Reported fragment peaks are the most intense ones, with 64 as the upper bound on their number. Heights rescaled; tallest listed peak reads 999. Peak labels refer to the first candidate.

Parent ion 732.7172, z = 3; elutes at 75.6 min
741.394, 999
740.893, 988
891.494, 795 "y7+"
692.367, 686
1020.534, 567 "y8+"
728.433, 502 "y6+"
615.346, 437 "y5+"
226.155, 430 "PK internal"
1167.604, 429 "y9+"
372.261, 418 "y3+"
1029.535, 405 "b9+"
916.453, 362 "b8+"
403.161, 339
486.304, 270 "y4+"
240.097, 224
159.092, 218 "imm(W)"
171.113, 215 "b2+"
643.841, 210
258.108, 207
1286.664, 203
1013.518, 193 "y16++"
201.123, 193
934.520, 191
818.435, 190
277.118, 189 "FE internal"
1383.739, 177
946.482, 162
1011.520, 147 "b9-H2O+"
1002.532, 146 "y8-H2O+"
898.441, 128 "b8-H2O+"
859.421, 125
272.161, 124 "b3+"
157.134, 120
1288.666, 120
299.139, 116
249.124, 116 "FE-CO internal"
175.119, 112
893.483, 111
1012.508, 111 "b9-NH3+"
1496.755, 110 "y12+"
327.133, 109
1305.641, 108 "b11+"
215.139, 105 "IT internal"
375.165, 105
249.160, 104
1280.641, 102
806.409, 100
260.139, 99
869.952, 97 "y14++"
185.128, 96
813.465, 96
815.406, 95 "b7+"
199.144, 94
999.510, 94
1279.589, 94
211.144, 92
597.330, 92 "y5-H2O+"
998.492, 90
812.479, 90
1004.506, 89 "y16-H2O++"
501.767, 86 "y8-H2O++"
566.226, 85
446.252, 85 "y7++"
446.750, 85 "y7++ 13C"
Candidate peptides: {"GITWNKDTLFEYLENPKK": 0.99}
Molecular formula: C102H154N24O30 | Theoretical neutral mass: 2195.1263 Da | Explained intensity: 51% | Species: Nasonia vitripennis | Precursor neutral mass: 2195.130 Da

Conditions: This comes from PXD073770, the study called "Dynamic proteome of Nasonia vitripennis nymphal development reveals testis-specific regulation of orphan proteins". Taxonomy: Nasonia vitripennis. Digestion enzyme: trypsin. Mass spectrometer: Q Exactive HF.